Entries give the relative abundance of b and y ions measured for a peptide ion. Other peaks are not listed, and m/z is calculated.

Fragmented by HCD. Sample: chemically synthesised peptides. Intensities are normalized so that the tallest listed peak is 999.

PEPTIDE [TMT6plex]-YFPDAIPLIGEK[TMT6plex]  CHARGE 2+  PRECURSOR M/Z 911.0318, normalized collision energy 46
```text
376.2757, 270 = y1
393.2336, 999 = b1
505.3183, 80 = y2
540.3019, 420 = b2
562.3398, 300 = y3
637.3547, 10 = b3
675.4238, 140 = y4
752.3817, 729 = b4
788.5079, 40 = y5
823.4188, 180 = b5
885.5607, 170 = y6
936.5028, 40 = b6
```

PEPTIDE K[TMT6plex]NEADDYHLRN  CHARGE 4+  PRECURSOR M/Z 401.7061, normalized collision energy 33
```text
133.0608, 80 = y1
270.1561, 360 = y4 2+
289.1619, 170 = y2
335.1579, 40 = y8 3+
351.6877, 390 = y5 2+
402.2459, 999 = y3
409.2012, 210 = y6 2+
466.7147, 509 = y7 2+
472.3081, 739 = b2
502.2332, 260 = y8 2+
539.3049, 569 = y4
566.7545, 50 = y9 2+
601.3507, 70 = b3
702.3682, 120 = y5
817.3951, 40 = y6
932.4221, 60 = y7
```

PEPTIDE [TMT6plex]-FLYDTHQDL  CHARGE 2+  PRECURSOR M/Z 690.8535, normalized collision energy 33
```text
132.1019, 90 = y1
247.1288, 30 = y2
375.1874, 170 = y3
377.2386, 120 = b1
503.7634, 350 = b6 2+
567.7927, 639 = b7 2+
613.2940, 180 = y5
625.3062, 969 = b8 2+
653.3860, 90 = b3
728.3210, 20 = y6
768.4130, 999 = b4
869.4606, 769 = b5
1006.5195, 260 = b6
```

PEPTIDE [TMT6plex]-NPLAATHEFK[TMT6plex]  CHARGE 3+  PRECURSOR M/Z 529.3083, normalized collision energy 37
```text
344.2131, 519 = b1
376.2757, 380 = y1
395.2265, 370 = y4 2+
441.2659, 70 = b2
445.7503, 90 = y5 2+
467.7690, 120 = b7 2+
481.2689, 30 = y6 2+
516.7874, 20 = y7 2+
523.3442, 999 = y2
532.2903, 140 = b8 2+
554.3500, 310 = b3
573.3295, 10 = y8 2+
605.8245, 20 = b9 2+
621.8558, 70 = y9 2+
625.3871, 599 = b4
652.3867, 959 = y3
696.4242, 579 = b5
789.4457, 230 = y4
797.4719, 549 = b6
890.4933, 70 = y5
961.5305, 40 = y6
1032.5675, 30 = y7
1063.5734, 10 = b8
```

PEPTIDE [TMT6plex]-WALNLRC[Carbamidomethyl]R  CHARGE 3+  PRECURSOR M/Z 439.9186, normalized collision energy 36
```text
175.1190, 526 = y1
246.1290, 18 = y3 2+
302.6710, 53 = y4 2+
335.1496, 245 = y2
359.6925, 18 = y5 2+
416.2495, 386 = b1
451.7531, 175 = y7 2+
487.2866, 999 = b2
491.2507, 18 = y3
492.3030, 70 = b6 2+
600.3707, 298 = b3
604.3348, 18 = y4
714.4136, 193 = b4
718.3777, 35 = y5
827.4977, 35 = b5
831.4618, 18 = y6
902.4989, 53 = y7
```

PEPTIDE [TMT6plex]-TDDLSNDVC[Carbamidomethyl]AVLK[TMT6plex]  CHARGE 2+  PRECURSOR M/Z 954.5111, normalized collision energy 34
```text
331.2179, 260 = b1
376.2757, 929 = y1
446.2448, 420 = b2
489.3598, 579 = y2
561.2718, 999 = b3
588.4282, 210 = y3
659.4653, 200 = y4
674.3558, 200 = b4
761.3879, 150 = b5
819.4960, 210 = y5
918.5644, 420 = y6
990.4578, 599 = b7
1089.5261, 240 = b8
1234.6663, 170 = y9
1249.5568, 140 = b9
1320.5939, 190 = b10
1347.7504, 300 = y10
1419.6624, 240 = b11
1462.7773, 230 = y11
```